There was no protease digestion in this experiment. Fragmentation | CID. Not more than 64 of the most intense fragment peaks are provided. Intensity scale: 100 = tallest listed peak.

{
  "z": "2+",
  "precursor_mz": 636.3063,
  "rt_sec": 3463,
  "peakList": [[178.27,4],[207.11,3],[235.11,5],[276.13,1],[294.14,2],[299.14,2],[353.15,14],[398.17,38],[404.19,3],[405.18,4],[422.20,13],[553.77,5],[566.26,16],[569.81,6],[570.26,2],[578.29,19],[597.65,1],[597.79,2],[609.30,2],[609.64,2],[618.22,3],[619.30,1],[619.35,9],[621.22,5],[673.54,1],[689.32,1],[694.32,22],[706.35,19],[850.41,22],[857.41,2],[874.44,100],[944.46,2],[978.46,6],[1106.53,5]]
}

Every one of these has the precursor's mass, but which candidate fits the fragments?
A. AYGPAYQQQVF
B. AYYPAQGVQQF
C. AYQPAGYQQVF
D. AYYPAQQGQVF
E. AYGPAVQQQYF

Selected: B, AYYPAQGVQQF.

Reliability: near certain, 99%
Annotation: 874.44 [y_8], 398.17 [b_3], 850.41 [b_8], 694.32 [b_6], 578.29 [y_5], 706.35 [y_6], 566.26 [b_5], 422.20 [y_3], 978.46 [b_9], 235.11 [b_2], 1106.53 [b_10], 405.18 [y_3-NH3], 404.19 [y_3-H2O], 207.11 [a_2], 857.41 [y_8-NH3], 294.14 [y_2], 276.13 [y_2-H2O], 689.32 [y_6-NH3]